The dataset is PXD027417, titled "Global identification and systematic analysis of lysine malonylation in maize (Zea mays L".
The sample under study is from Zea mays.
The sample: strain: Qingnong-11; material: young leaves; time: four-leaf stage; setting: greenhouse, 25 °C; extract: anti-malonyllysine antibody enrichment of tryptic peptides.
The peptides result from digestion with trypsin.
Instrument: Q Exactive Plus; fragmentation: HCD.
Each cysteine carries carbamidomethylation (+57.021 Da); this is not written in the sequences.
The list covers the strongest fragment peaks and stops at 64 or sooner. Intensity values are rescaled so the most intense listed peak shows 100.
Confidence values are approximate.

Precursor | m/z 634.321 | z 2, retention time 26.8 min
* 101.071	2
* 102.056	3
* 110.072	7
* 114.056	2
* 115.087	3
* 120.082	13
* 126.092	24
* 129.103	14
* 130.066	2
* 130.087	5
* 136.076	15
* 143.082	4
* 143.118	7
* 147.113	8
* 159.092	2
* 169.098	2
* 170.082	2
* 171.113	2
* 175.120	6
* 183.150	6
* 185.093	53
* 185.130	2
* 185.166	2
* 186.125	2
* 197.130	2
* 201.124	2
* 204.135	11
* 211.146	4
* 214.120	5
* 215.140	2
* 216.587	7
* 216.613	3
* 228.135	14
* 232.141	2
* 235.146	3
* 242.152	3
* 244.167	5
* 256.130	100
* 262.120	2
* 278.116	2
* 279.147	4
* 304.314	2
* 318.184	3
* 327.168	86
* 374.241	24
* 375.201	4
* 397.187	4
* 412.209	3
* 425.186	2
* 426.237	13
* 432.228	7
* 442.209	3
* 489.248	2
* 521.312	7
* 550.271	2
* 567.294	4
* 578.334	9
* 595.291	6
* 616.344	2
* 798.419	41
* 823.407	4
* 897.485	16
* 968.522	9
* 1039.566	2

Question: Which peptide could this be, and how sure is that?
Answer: [Acetyl]-AAAAVYGGFK[Malonyl]GK (0.99)

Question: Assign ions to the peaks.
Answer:
mz,ion
147.113,y1
204.135,y2
114.056,b1
185.093,b2
256.130,b3
327.168,b4
426.237,b5
129.103,y1-H2O
130.087,y1-NH3
186.125,y2-H2O
228.135,a3
115.087,AA-CO internal
143.082,AA internal
143.118,AV-CO internal
171.113,AV internal
214.120,AAA internal
242.152,AAV internal
262.120,GGF internal
278.116,YGG internal
425.186,YGGF internal
120.082,immonium F
136.076,immonium Y

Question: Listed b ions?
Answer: b1, b2, b3, b4 and b5.

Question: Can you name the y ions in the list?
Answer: y1 and y2.

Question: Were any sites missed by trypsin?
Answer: Zero missed sites.